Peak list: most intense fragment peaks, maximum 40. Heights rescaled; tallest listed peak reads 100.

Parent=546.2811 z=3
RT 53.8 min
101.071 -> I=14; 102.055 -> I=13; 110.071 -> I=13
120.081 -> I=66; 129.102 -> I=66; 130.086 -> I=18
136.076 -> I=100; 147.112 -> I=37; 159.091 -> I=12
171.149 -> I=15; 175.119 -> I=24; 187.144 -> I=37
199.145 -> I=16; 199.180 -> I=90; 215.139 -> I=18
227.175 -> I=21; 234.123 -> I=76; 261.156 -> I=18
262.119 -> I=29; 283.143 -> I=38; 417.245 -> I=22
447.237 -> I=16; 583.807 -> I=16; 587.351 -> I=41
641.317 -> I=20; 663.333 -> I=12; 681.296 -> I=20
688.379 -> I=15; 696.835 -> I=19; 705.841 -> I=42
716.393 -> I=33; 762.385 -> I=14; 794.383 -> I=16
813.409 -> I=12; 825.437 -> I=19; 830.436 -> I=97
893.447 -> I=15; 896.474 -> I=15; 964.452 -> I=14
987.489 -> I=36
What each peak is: {"147.112": "y1", "261.156": "y2", "447.237": "y3", "688.379": "y6", "825.437": "y7", "896.474": "y8", "583.807": "y11^2", "641.317": "y12^2", "705.841": "y13^2", "762.385": "y14^2", "227.175": "b2", "129.102": "y1-H2O", "130.086": "y1-NH3", "696.835": "y13-H2O^2", "199.180": "a2", "101.071": "imm Q", "102.055": "imm E", "110.071": "imm H", "159.091": "imm W"}
Peptide matches: {"IIEDAAQAHGAIWNK": 0.90}
Mods: none | Error: -9.4 ppm | Cleavages seen: 10 of 14

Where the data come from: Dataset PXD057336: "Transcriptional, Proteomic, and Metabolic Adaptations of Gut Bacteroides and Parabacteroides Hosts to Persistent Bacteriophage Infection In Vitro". Protease: trypsin. Fragmentation by HCD; spectra measured on Orbitrap Exploris 480.